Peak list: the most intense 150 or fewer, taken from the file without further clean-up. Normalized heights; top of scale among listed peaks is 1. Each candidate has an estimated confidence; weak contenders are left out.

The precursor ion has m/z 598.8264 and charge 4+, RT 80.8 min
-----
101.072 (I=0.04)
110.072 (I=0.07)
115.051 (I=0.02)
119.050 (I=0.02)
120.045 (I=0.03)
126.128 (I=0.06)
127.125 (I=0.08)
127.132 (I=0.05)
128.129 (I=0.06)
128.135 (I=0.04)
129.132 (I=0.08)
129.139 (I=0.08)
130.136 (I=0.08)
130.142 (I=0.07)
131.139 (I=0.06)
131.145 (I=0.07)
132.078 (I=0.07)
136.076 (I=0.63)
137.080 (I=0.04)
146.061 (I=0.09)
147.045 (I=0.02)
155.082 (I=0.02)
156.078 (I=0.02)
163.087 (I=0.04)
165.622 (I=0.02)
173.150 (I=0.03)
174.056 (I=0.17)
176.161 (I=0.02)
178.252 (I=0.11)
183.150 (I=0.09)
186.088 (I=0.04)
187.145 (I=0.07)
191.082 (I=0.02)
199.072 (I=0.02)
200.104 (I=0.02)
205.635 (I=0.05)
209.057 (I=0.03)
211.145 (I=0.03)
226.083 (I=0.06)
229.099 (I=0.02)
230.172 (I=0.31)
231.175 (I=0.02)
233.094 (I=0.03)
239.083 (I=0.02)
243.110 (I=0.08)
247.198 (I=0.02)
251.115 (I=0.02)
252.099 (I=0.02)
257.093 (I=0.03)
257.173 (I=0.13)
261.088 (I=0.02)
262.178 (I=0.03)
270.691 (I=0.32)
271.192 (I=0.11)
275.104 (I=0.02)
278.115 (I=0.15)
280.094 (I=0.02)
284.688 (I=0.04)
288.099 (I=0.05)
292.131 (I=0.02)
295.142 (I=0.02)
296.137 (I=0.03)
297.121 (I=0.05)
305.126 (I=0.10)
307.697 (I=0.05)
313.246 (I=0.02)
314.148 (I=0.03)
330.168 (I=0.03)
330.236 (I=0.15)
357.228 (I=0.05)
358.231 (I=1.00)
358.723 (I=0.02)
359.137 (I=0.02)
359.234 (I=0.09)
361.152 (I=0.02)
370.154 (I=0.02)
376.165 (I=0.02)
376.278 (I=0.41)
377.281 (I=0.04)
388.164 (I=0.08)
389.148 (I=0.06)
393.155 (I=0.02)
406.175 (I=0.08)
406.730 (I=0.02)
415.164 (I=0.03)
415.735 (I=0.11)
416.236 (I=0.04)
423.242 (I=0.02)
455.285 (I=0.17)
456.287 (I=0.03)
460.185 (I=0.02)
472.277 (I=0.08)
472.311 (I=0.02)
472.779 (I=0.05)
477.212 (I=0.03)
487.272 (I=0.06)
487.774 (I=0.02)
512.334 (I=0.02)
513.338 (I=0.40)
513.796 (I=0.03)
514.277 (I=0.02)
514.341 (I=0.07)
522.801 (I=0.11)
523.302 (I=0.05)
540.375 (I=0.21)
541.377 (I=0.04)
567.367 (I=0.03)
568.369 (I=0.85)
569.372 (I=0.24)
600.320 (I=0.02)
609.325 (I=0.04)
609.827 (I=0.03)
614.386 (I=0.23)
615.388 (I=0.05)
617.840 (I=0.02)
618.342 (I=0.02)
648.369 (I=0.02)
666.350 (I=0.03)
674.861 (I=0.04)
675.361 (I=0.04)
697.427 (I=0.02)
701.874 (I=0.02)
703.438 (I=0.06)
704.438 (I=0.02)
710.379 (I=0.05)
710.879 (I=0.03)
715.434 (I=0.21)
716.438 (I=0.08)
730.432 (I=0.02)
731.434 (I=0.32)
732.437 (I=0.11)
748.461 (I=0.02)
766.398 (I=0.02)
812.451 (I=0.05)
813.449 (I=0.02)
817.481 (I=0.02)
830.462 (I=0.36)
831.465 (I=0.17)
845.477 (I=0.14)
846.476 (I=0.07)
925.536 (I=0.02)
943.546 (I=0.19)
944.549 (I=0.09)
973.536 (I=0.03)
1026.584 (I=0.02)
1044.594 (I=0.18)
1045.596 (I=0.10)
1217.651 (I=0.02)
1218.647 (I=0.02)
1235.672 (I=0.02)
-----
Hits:
1) (+229.16)-QPIYNQANW(+3.99)TIDTTHK(+229.16) (fairly high, 90%)
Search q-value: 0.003
Protein's organism: Desulfitobacterium hafniense
Precursor neutral mass: 2391.276 Da
Fragment assignments: 101.072 -> immonium Q; 110.072 -> immonium H; 126.128 -> reporter ion; 127.125 -> reporter ion; 127.132 -> reporter ion; 128.129 -> reporter ion; 128.135 -> reporter ion; 129.132 -> reporter ion; 129.139 -> reporter ion; 130.136 -> reporter ion; 130.142 -> reporter ion; 131.139 -> reporter ion; 131.145 -> reporter ion; 136.076 -> immonium Y; 137.080 -> immonium Y M+1; 183.150 -> PI-CO internal; 186.088 -> AN internal; 200.104 -> QA internal; 211.145 -> PI internal; 230.172 -> intact tag; 231.175 -> intact tag M+1; 243.110 -> NQ internal; 257.173 -> y2++; 278.115 -> YN internal; 292.131 -> W(+3.99)T internal; 305.126 -> NW(+3.99) internal; 307.697 -> y3++; 314.148 -> NQA internal; 330.168 -> TID internal; 330.236 -> a1+; 358.231 -> b1+; 359.234 -> b1+ M+1; 376.165 -> ANW(+3.99) internal; 376.278 -> y1+; 377.281 -> y1+ M+1; 406.175 -> YNQ internal; 406.730 -> y5-H2O++; 415.735 -> y5++; 416.236 -> y5++ M+1; 455.285 -> b2+; 456.287 -> b2+ M+1; 472.277 -> y6++; 472.779 -> y6++ M+1; 477.212 -> YNQA internal; 513.338 -> y2+; 513.796 -> y7-H2O++; 514.341 -> y2+ M+1; 522.801 -> y7++; 523.302 -> y7++ M+1; 540.375 -> a3+; 541.377 -> a3+ M+1; 568.369 -> b3+; 569.372 -> b3+ M+1; 609.325 -> y8-NH3++; 609.827 -> y8-NH3++ M+1; 614.386 -> y3+; 615.388 -> y3+ M+1; 617.840 -> y8++; 618.342 -> y8++ M+1; 666.350 -> y9-NH3++; 674.861 -> y9++; 675.361 -> y9++ M+1; 697.427 -> y4-H2O+; 703.438 -> a4+; 704.438 -> a4+ M+1; 710.379 -> y10++; 710.879 -> y10++ M+1; 715.434 -> y4+; 716.438 -> y4+ M+1; 731.434 -> b4+; 732.437 -> b4+ M+1; 812.451 -> y5-H2O+; 813.449 -> y5-H2O+ M+1; 817.481 -> a5+; 830.462 -> y5+; 831.465 -> y5+ M+1; 845.477 -> b5+; 846.476 -> b5+ M+1; 925.536 -> y6-H2O+; 943.546 -> y6+; 944.549 -> y6+ M+1; 973.536 -> b6+; 1026.584 -> y7-H2O+; 1044.594 -> y7+; 1045.596 -> y7+ M+1; 1217.651 -> y8-NH3+; 1218.647 -> y8-NH3+ M+1

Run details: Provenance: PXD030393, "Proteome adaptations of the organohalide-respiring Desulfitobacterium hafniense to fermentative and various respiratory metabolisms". The sample was sourced from Desulfitobacterium hafniense DCB-2. Sample details: strain: DCB-2; material: cells; extract: OFF-Gel peptide fraction; fraction: 10. Peptides were generated by digestion with trypsin. Fragmentation was carried out by HCD, with Orbitrap Fusion Lumos as the instrument.